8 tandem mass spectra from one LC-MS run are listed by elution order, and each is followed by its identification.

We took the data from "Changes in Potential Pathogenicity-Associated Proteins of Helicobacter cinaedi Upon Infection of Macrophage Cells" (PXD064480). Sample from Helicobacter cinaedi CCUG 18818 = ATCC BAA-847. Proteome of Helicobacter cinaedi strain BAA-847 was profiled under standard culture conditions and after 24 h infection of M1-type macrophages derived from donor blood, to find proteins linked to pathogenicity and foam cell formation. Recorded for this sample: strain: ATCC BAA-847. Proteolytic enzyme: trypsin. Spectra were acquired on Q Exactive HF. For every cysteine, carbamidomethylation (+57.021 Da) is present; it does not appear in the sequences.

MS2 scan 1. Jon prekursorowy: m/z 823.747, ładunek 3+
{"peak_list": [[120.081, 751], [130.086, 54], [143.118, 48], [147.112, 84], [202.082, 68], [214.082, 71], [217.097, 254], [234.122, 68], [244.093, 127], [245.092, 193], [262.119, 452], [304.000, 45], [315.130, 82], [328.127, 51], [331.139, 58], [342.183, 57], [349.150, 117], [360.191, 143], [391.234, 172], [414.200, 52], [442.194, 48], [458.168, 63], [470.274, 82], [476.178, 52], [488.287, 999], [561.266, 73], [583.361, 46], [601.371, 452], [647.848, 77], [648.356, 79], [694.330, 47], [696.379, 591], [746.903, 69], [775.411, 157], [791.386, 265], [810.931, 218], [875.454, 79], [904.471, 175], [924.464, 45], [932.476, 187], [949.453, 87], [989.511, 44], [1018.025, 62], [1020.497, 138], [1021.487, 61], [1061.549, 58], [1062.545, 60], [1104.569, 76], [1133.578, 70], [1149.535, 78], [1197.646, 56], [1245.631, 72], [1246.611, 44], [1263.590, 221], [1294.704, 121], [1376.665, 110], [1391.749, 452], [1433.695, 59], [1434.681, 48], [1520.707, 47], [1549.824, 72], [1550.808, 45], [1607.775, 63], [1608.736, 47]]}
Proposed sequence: FNSSGINEAGTPPPRPMDIPPFK
Est. probability: 99%
Lower-ranked matches: -
Matched intensity: 69%
Taxon: Helicobacter cinaedi
Peaks accounted for: 120.081 (imm F), 130.086 (y1-NH3), 147.112 (y1), 202.082 (int(NS)), 234.122 (a2), 244.093 (int(NE)), 245.092 (b2-NH3), 262.119 (b2), 315.130 (int(NEA)), 331.139 (b3-H2O), 342.183 (int(PPF)), 349.150 (b3), 391.234 (y3), 414.200 (int(GINE)), 470.274 (y4-H2O), 476.178 (b5-NH3), 488.287 (y4), 601.371 (y5), 647.848 (y11(2+)), 648.356 (y11(2+) 13C), 694.330 (int(PPRPMD)), 696.379 (y12(2+)), 746.903 (y13(2+)), 775.411 (y14(2+)), 810.931 (y15(2+)), 875.454 (y16(2+)), 932.476 (y17(2+)), 1104.569 (y21(2+)), 1197.646 (y10), 1294.704 (y11), 1391.749 (y12), 1549.824 (y14)

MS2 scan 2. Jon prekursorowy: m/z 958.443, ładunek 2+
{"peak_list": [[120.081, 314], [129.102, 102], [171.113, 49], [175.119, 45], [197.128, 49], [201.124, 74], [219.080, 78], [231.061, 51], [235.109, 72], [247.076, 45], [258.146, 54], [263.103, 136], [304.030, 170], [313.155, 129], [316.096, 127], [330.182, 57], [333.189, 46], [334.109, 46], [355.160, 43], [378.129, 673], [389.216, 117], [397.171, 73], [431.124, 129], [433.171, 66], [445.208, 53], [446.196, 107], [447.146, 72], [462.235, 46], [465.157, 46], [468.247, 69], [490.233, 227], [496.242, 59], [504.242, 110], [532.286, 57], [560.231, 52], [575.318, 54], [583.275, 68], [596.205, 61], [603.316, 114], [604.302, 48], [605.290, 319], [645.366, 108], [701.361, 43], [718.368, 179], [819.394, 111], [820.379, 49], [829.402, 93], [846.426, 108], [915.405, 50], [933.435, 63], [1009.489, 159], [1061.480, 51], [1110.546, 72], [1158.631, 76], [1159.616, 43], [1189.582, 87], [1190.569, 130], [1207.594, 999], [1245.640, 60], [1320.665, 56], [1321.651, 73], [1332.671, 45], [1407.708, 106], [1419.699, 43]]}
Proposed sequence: FDDMSLPTYQITDNQK
Est. probability: 99%
Lower-ranked matches: -
Matched intensity: 68%
Taxon: Helicobacter cinaedi
Peaks accounted for: 120.081 (imm F), 129.102 (y1-H2O), 201.124 (int(SL)), 219.080 (int(MS)), 231.061 (int(DD)), 235.109 (a2), 247.076 (int(DM)), 258.146 (y2-NH3), 263.103 (b2), 316.096 (int(DMS-H2O)), 334.109 (int(DMS)), 378.129 (b3), 389.216 (y3), 490.233 (int(PTYQ)), 496.242 (y8-H2O(2+)), 504.242 (y4), 596.205 (b5), 603.316 (int(PTYQI)), 604.302 (y10(2+)), 605.290 (y5), 718.368 (y6), 829.402 (y7-NH3), 846.426 (y7), 1009.489 (y8), 1110.546 (y9), 1189.582 (y10-H2O), 1190.569 (y10-NH3), 1207.594 (y10), 1320.665 (y11), 1407.708 (y12)

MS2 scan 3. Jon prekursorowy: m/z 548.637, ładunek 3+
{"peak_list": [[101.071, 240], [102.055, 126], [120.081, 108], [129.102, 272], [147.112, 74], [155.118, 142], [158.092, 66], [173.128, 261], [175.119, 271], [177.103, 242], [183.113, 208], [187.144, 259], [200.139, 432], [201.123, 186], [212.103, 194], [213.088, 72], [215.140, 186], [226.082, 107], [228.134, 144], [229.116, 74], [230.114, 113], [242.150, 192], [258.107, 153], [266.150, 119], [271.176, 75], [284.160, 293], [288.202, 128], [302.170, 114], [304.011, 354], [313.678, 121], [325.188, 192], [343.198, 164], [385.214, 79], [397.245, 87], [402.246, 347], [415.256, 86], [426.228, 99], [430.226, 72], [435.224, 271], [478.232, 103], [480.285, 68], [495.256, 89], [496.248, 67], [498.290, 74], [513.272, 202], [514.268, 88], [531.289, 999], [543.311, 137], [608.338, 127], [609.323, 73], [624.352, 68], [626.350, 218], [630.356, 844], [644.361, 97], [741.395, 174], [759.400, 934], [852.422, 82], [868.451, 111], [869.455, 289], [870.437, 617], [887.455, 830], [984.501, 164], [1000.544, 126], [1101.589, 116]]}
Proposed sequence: ISTLQTLQEVENLR
Est. probability: 99%
Lower-ranked matches: -
Matched intensity: 81%
Taxon: Helicobacter cinaedi
Peaks accounted for: 101.071 (imm Q), 102.055 (imm E), 158.092 (y1-NH3), 173.128 (a2), 175.119 (y1), 183.113 (b2-H2O), 187.144 (int(TL-CO)), 200.139 (int(NL-CO)), 201.123 (b2), 212.103 (int(QT-H2O)), 215.140 (int(TL)), 228.134 (int(NL)), 229.116 (int(EV)), 230.114 (int(QT)), 242.150 (int(LQ)), 258.107 (int(QE)), 266.150 (y4(2+)), 271.176 (y2-NH3), 284.160 (b3-H2O), 288.202 (y2), 302.170 (b3), 325.188 (int(TLQ-H2O)), 343.198 (int(TLQ)), 385.214 (y3-NH3), 397.245 (b4-H2O), 402.246 (y3), 415.256 (b4), 430.226 (int(STLQ)), 435.224 (y7-H2O(2+)), 513.272 (y4-H2O), 514.268 (y4-NH3), 531.289 (y4), 543.311 (b5), 626.350 (b6-H2O), 630.356 (y5), 644.361 (b6), 741.395 (y6-H2O), 759.400 (y6), 869.455 (y7-H2O), 870.437 (y7-NH3), 887.455 (y7), 1000.544 (y8), 1101.589 (y9)

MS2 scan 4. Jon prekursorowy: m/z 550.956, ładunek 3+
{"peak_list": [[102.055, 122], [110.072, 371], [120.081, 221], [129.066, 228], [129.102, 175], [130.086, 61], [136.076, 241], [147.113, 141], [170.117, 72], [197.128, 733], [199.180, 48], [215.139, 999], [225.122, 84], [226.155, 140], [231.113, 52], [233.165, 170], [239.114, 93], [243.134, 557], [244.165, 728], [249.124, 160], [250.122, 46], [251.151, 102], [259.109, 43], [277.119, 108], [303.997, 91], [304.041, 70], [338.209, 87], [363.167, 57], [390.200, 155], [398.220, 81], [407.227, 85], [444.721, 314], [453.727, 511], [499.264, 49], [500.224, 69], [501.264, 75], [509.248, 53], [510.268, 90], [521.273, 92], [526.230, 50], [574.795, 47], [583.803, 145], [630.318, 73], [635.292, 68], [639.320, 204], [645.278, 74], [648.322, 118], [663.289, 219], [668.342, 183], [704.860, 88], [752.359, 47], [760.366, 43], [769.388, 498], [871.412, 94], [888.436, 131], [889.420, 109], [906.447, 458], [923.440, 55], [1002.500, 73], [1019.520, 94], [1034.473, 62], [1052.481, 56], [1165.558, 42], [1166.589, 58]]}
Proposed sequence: EILEFIHTFNYPK
Est. probability: 99%
Lower-ranked matches: -
Matched intensity: 78%
Taxon: Helicobacter cinaedi
Peaks accounted for: 102.055 (a1), 110.072 (imm H), 120.081 (imm F), 129.102 (y1-H2O), 130.086 (y1-NH3), 136.076 (imm Y), 147.113 (y1), 215.139 (a2), 225.122 (b2-H2O), 226.155 (y2-H2O), 231.113 (int(TF-H2O)), 239.114 (int(HT)), 243.134 (b2), 244.165 (y2), 249.124 (int(TF)), 251.151 (int(IH)), 259.109 (int(EF-H2O)), 277.119 (int(EF)), 338.209 (b3-H2O), 363.167 (int(TFN)), 390.200 (y3-NH3), 398.220 (int(FIH)), 407.227 (y3), 444.721 (y7-H2O(2+)), 453.727 (y7(2+)), 499.264 (int(FIHT)), 500.224 (int(HTFN)), 501.264 (y8-H2O(2+)), 510.268 (y8(2+)), 521.273 (y4), 526.230 (int(TFNY)), 574.795 (y9-H2O(2+)), 583.803 (y9(2+)), 639.320 (y10-H2O(2+)), 648.322 (y10(2+)), 668.342 (y5), 704.860 (y11(2+)), 752.359 (y6-NH3), 769.388 (y6), 888.436 (y7-H2O), 889.420 (y7-NH3), 906.447 (y7), 1002.500 (y8-NH3), 1019.520 (y8), 1166.589 (y9)

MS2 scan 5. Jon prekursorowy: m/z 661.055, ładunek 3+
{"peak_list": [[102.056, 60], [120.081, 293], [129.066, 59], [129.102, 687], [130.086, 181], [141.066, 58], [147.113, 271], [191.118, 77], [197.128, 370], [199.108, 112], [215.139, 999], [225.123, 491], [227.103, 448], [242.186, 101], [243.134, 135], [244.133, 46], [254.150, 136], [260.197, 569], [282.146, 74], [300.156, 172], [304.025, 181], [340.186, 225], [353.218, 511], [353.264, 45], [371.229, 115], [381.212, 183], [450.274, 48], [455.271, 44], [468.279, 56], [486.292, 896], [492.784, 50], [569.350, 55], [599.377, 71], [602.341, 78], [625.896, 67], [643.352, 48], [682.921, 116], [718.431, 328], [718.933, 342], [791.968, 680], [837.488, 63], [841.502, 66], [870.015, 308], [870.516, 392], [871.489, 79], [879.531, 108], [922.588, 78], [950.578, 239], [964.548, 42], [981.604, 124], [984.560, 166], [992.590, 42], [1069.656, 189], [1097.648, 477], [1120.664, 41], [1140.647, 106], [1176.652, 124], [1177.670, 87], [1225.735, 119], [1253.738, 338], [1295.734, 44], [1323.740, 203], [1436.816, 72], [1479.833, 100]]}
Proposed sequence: ELGVFANIRPATLLPELK
Est. probability: 99%
Lower-ranked matches: -
Matched intensity: 67%
Taxon: Helicobacter cinaedi
Peaks accounted for: 102.056 (a1), 120.081 (imm F), 129.102 (y1-H2O), 130.086 (y1-NH3), 147.113 (y1), 199.108 (int(PE-CO)), 215.139 (a2), 225.123 (b2-H2O), 227.103 (int(PE)), 242.186 (y2-H2O), 243.134 (b2), 260.197 (y2), 282.146 (b3-H2O), 300.156 (b3), 340.186 (int(LPE)), 371.229 (y3-H2O), 381.212 (b4-H2O), 455.271 (int(ANIR)), 468.279 (y4-H2O), 486.292 (y4), 569.350 (y10(2+)), 599.377 (y5), 625.896 (y11(2+)), 682.921 (y12(2+)), 718.431 (y13(2+)), 718.933 (y13(2+) 13C), 791.968 (y14(2+)), 841.502 (y15(2+)), 870.015 (y16(2+)), 870.516 (y16(2+) 13C), 981.604 (y9), 1120.664 (y10-NH3)

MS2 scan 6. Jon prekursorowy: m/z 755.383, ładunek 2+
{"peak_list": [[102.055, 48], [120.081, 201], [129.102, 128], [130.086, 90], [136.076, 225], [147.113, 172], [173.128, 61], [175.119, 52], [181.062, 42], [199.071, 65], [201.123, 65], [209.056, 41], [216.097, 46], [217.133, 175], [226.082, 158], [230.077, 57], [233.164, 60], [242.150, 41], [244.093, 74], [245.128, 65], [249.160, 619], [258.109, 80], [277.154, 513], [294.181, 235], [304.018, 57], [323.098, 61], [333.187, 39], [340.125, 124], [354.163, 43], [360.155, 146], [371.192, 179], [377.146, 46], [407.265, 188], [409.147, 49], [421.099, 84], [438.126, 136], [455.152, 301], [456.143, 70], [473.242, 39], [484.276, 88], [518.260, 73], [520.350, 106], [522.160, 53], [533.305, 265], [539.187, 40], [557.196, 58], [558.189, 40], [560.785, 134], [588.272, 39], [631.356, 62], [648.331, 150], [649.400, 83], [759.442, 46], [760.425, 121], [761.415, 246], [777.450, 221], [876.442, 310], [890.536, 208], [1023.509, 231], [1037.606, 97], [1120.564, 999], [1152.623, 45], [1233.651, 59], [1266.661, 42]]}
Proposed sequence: ENNDFIQEILFK
Est. probability: 99%
Lower-ranked matches: -
Matched intensity: 40%
Peaks accounted for: 102.055 (a1), 120.081 (imm F), 129.102 (y1-H2O), 130.086 (y1-NH3), 147.113 (y1), 216.097 (a2), 226.082 (b2-H2O), 244.093 (b2), 277.154 (y2-NH3), 294.181 (y2), 340.125 (b3-H2O), 371.192 (int(IQE)), 377.146 (int(NDF)), 407.265 (y3), 455.152 (b4-H2O), 484.276 (int(IQEI)), 518.260 (int(FIQE)), 520.350 (y4), 759.442 (y6-H2O), 760.425 (y6-NH3), 777.450 (y6), 890.536 (y7), 1037.606 (y8), 1152.623 (y9)
Looks chimeric with: YLIPFDIDSIGTR/2 at m/z 755.40, with 175.119 (y1), 333.187 (y3), 533.305 (y5), 648.331 (y6), 761.415 (y7), 876.442 (y8), 1023.509 (y9), 1120.564 (y10), 1233.651 (y11)

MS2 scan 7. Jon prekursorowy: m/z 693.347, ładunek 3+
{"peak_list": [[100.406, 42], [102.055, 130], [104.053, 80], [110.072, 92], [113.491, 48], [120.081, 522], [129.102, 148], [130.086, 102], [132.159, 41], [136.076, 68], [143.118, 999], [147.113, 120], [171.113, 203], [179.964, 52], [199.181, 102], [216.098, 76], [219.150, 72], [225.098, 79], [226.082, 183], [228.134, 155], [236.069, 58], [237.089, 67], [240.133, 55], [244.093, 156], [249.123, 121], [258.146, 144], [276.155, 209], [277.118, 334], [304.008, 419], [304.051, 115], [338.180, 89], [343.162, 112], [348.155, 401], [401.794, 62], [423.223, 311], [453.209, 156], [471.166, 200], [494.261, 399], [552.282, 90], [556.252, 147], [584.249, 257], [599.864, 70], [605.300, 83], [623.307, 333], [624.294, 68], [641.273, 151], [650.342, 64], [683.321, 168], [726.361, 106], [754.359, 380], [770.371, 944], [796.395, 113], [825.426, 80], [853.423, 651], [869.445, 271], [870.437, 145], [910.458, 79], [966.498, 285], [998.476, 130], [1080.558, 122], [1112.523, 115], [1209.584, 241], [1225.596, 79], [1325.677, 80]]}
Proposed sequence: GIMDSHIVINEVFEAFEK
Est. probability: 99%
Lower-ranked matches: -
Matched intensity: 79%
Taxon: Helicobacter cinaedi
Peaks accounted for: 102.055 (imm E), 104.053 (imm M), 110.072 (imm H), 120.081 (imm F), 129.102 (y1-H2O), 130.086 (y1-NH3), 143.118 (a2), 147.113 (y1), 171.113 (b2), 216.098 (int(NE-CO)), 225.098 (int(SH)), 226.082 (int(NE-H2O)), 228.134 (int(IN)), 244.093 (int(NE)), 249.123 (int(FE-CO)), 258.146 (y2-H2O), 276.155 (y2), 277.118 (int(FE)), 338.180 (int(SHI)), 343.162 (int(NEV)), 348.155 (int(FEA)), 423.223 (y3), 453.209 (int(DSHI)), 471.166 (int(MDSH)), 494.261 (y4), 605.300 (b11(2+)), 623.307 (y5), 641.273 (b6), 726.361 (a7), 754.359 (b7), 770.371 (y6), 825.426 (a8), 853.423 (b8), 869.445 (y7), 966.498 (b9), 998.476 (y8), 1080.558 (b10), 1112.523 (y9), 1209.584 (b11), 1225.596 (y10)

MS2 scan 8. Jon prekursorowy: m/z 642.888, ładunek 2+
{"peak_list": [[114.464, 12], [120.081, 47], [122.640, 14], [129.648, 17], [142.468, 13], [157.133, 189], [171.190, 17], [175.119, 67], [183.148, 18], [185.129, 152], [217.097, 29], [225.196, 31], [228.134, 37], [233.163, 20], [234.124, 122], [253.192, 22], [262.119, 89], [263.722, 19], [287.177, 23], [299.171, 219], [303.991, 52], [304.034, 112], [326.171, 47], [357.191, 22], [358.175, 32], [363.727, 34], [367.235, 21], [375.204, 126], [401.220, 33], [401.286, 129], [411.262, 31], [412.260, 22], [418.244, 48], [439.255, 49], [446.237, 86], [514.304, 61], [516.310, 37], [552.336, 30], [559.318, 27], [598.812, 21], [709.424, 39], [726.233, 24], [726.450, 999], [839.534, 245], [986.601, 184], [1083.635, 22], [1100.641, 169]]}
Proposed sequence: ALNFLPLDILR
Est. probability: 99%
Lower-ranked matches: -
Matched intensity: 83%
Peaks accounted for: 120.081 (imm F), 157.133 (a2), 175.119 (y1), 185.129 (b2), 228.134 (int(LN)), 234.124 (int(NF-CO)), 262.119 (int(NF)), 299.171 (b3), 326.171 (int(PLD)), 363.727 (y6(2+)), 375.204 (int(LNF)), 401.286 (y3), 411.262 (y7-H2O(2+)), 418.244 (a4), 439.255 (int(LPLD)), 446.237 (b4), 516.310 (y4), 552.336 (int(PLDIL)), 559.318 (b5), 709.424 (y6-NH3), 726.450 (y6), 839.534 (y7), 986.601 (y8), 1100.641 (y9)